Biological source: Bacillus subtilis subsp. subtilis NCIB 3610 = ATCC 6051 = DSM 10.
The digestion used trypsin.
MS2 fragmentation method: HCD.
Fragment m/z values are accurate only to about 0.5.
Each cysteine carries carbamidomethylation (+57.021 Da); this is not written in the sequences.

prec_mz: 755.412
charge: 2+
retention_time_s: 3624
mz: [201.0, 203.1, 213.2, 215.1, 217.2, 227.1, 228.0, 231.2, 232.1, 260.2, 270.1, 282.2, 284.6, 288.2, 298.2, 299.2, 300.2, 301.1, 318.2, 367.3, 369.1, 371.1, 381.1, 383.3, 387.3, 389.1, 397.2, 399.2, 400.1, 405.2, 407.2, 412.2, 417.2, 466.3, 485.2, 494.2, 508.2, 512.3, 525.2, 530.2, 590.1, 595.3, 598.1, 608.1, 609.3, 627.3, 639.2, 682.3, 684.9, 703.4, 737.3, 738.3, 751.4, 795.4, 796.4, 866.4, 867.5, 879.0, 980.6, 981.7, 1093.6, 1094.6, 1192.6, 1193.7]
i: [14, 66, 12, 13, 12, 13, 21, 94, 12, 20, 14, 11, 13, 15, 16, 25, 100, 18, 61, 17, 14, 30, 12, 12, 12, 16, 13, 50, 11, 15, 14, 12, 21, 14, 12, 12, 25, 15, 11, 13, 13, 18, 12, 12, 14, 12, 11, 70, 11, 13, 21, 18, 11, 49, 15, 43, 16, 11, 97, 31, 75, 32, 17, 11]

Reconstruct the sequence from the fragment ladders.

The precursor, m/z 755.412 with charge state 2+, has neutral mass 1508.809 Da.

The y-ion series, read from the C-terminus, with a start of 19.018 (water plus a proton):
y2 260.2: +241.2 = a gap, perhaps K/Q + L/I
y3 407.2: +147.0 = F
y4 508.2: +101.0 = T
y5 595.3: +87.1 = S
y6 682.3: +87.0 = S
y7 795.4: +113.1 = L/I
y8 866.4: +71.0 = A
y9 980.6: +114.2 = N
y10 1093.6: +113.0 = L/I
y11 1192.6: +99.0 = V
How far from the last y ion to MH+? 317.2 = a gap, perhaps M + W

b series, reading in from the N-terminus, initial value a proton (1.007):
b2 231.2: +230.2 = a gap, perhaps D + D, or E + T, or M + V
b3 318.2: +87.0 = S
b4 417.2: +99.0 = V
b5 530.2: +113.0 = L/I

Result: [230.2 Da]SVLNALSSTF[241.2 Da], incomplete where a mass is shown. Leu and Ile weigh the same, so both are written L.

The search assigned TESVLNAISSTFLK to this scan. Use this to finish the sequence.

Gap 230.2 -> TE (230.090)
Gap 241.2 -> LK (241.179)
Calculated mass 1508.809 Da; observed 1508.809 Da.

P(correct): 0.99
Fragment annotation: {"a2": 203.1, "b2-18": 213.2, "b2": 231.2, "y2": 260.2, "b3-18": 300.2, "b3": 318.2, "b4-18": 399.2, "b4-18 isotope": 400.1, "y3": 407.2, "b4": 417.2, "y4": 508.2, "b5-18": 512.3, "b5": 530.2, "y5": 595.3, "b6-17": 627.3, "y6": 682.3, "y7": 795.4, "y7 isotope": 796.4, "y8": 866.4, "y8 isotope": 867.5, "y9": 980.6, "y9 isotope": 981.7, "y10": 1093.6, "y10 isotope": 1094.6, "y11": 1192.6, "y11 isotope": 1193.7}